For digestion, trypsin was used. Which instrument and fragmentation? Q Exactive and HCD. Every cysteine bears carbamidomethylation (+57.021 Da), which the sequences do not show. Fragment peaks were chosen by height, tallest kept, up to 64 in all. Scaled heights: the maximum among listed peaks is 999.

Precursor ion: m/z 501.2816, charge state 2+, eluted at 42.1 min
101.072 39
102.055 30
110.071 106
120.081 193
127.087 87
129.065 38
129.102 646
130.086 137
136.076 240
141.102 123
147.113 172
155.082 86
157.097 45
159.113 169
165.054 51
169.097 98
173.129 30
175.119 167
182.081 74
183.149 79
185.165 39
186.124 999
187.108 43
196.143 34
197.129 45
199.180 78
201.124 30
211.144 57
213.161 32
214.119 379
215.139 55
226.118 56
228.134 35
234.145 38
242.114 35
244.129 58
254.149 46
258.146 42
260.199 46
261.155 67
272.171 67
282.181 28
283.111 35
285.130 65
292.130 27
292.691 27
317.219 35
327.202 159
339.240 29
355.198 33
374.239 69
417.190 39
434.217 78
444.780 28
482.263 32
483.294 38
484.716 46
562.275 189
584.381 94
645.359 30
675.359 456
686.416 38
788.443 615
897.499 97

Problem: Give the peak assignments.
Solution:
101.072 imm(Q)
175.119 y1
185.165 int(VI-CO)
186.124 a2
213.161 int(VI)
214.119 b2
327.202 b3
417.190 y3-NH3
434.217 y3
562.275 y4
675.359 y5
788.443 y6

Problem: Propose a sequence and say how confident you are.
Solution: NVILQCVR
Confidence in the match: very strong, 99%

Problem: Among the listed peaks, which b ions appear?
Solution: b2 and b3.

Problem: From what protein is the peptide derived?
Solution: FMR1-interacting protein NUFIP1 (Nufip1, Q9QXX8), residues 457 to 464.